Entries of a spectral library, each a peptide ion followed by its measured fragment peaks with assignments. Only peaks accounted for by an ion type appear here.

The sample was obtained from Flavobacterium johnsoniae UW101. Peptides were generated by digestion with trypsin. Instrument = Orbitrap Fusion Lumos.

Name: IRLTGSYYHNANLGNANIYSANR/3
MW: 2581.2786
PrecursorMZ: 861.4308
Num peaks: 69
158.09 3 y1-NH3
175.12 8 y1
186.09 5 int. NA
228.13 3 int. NL
252.11 9 int. HN
253.16 9 b2-NH3
270.19 5 b2
272.13 4 y2-NH3
273.13 3 int. YH-CO
289.16 5 y2
300.13 3 int. NAN
301.13 4 int. YH
323.15 3 int. HNA
360.20 4 y3
437.19 4 int. HNAN
447.23 16 y4
546.28 29 b9++
593.27 4 y5-NH3
594.80 3 b10-NH3++
603.31 50 b10++
610.29 27 y5
628.38 6 b6
629.82 3 b11-H2O++
630.32 3 b11-H2O++ M+1
638.82 26 b11++
687.33 16 b12-NH3++
695.84 33 b12++
723.38 12 y6
743.87 5 b13-NH3++
752.39 14 b13++
763.44 17 a7
772.39 6 b14-NH3++
780.90 6 b14++
791.44 37 b7
814.90 4 y15++
820.39 4 y7-NH3
829.41 7 b15-NH3++
837.42 26 y7
855.76 7 precursor-NH3+++
856.09 19 precursor-NH3+++ M+1
873.44 4 b16++
908.46 22 y8
921.95 5 b17-NH3++
926.51 51 a8
954.50 100 b8
978.49 3 b18-NH3++
987.00 4 b18++
1005.47 4 y9-NH3
1022.50 26 y9
1062.49 10 y10-NH3
1063.56 8 a9
1079.52 86 y10
1091.56 24 b9
1148.54 3 y21-NH3++
1175.57 4 y11-NH3
1192.60 31 y11
1205.60 5 b10
1248.64 3 a11
1276.64 5 b11
1289.62 9 y12-NH3
1306.64 37 y12
1360.65 5 y13-NH3
1373.66 3 b12-NH3
1377.68 29 y13
1390.67 3 b12
1391.67 4 b12 M+1
1474.70 8 y14-NH3
1491.72 19 y14
1628.77 3 y15
Reliability: near certain

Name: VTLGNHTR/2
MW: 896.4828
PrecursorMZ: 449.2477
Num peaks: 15
110.07 7 immonium H
173.13 36 a2
175.12 14 y1
183.11 10 b2-H2O
201.12 20 b2
276.17 9 y2
292.65 16 y5++
349.19 17 y6++
399.71 17 y7++
527.27 12 y4
567.26 16 y5-NH3
584.29 100 y5
680.34 10 y6-NH3
697.37 88 y6
798.42 26 y7
Reliability: near certain

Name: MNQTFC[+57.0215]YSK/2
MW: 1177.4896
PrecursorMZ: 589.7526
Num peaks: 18
120.08 29 immonium F
129.10 68 y1-H2O
130.09 18 y1-NH3
136.08 39 immonium Y
147.11 42 y1
229.06 25 b2-NH3
234.15 36 y2
243.11 24 int. NQ
246.09 45 b2
357.12 16 b3-NH3
397.21 36 y3
557.24 50 y4
704.31 85 y5
805.36 100 y6
915.40 22 y7-H2O
916.39 40 y7-NH3
933.42 40 y7
1047.46 56 y8
Reliability: near certain